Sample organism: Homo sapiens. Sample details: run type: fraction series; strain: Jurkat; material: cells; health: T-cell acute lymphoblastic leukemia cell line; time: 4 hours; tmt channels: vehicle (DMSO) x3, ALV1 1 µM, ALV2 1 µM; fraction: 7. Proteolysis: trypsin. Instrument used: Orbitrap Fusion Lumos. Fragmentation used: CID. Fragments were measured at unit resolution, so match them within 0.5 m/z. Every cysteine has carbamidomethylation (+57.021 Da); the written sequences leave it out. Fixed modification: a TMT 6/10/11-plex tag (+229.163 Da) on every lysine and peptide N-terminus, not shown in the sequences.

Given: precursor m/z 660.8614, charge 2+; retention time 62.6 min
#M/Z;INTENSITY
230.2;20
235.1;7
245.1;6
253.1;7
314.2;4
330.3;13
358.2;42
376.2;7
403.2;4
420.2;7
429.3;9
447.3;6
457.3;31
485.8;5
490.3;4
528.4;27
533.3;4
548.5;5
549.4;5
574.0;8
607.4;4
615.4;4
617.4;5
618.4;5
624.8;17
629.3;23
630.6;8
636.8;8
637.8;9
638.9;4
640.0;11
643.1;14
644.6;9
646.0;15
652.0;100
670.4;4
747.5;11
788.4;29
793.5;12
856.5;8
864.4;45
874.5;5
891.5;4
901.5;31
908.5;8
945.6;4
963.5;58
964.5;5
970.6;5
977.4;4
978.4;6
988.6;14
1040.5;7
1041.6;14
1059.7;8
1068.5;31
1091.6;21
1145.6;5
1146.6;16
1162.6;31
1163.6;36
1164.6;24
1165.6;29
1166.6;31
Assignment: QVAEMLSASR (almost certain)
Cleavages seen: 8 of 9
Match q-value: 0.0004
Source protein: E3 SUMO-protein ligase ZBED1 (ZBED1, O96006)
Species: Homo sapiens
Precursor neutral mass: 1319.708 Da
Order not shown by the fragments: E4-M5
Assignments:
- y(2)-NH3, 245.1
- a(1), 330.3
- b(1), 358.2
- y(4)-NH3, 403.2
- y(4), 420.2
- a(2), 429.3
- b(2), 457.3
- b(3), 528.4
- y(5), 533.3
- a(4), 629.3
- prec-H2O 2+, 652.0
- b(5), 788.4
- y(7), 793.5
- y(8), 864.4
- b(6), 901.5
- y(9)-H2O, 945.6
- y(9), 963.5
- y(9) 13C, 964.5
- b(7)-H2O, 970.6
- b(7), 988.6
- b(8)-H2O, 1041.6
- b(8), 1059.7
- b(9), 1146.6